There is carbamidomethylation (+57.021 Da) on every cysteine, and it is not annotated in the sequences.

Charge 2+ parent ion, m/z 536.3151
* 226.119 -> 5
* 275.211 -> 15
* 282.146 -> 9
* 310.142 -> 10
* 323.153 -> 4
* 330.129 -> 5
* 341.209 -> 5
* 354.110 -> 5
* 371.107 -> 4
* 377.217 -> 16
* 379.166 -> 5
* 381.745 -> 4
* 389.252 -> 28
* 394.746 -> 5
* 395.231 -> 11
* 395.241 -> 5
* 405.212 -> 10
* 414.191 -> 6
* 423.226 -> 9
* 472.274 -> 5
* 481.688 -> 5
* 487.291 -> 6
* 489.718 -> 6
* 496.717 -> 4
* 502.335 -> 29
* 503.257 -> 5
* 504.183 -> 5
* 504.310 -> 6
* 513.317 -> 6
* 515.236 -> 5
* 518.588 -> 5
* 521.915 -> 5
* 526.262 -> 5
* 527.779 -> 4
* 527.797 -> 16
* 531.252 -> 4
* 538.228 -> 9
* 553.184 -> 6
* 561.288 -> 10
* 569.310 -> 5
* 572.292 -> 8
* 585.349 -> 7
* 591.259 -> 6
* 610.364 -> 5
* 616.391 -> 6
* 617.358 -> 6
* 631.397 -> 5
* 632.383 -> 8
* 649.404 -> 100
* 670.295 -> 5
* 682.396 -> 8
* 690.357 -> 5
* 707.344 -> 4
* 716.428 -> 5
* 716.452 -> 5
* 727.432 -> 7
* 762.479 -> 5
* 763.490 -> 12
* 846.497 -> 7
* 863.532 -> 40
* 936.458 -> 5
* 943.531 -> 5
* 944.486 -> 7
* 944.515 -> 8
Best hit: [Gln->pyro-Glu]-QPTIFLNKK
Posterior probability: 0.99
Competing matches: none
Matched intensity: 51%
Bond coverage: 6 of 8
Order not shown by the fragments: Q1-P2
Fragment annotation: 649.404 = y5 | 863.532 = y7 | 502.335 = y4 | 389.252 = y3 | 527.797 = precursor-NH3^2 | 275.211 = y2 | 395.231 = a4 | 310.142 = b3 | 405.212 = b4-H2O | 423.226 = b4 | 282.146 = a3 | 632.383 = y5-NH3 | 846.497 = y7-NH3 | 762.479 = y6 | 381.745 = y6^2

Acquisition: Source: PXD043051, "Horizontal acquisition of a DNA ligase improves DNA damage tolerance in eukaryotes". The biological source of the sample is Adineta vaga. Recorded for this sample: material: whole animal soluble protein extract. Peptides were produced with trypsin as the protease. MS/MS acquired on timsTOF Pro.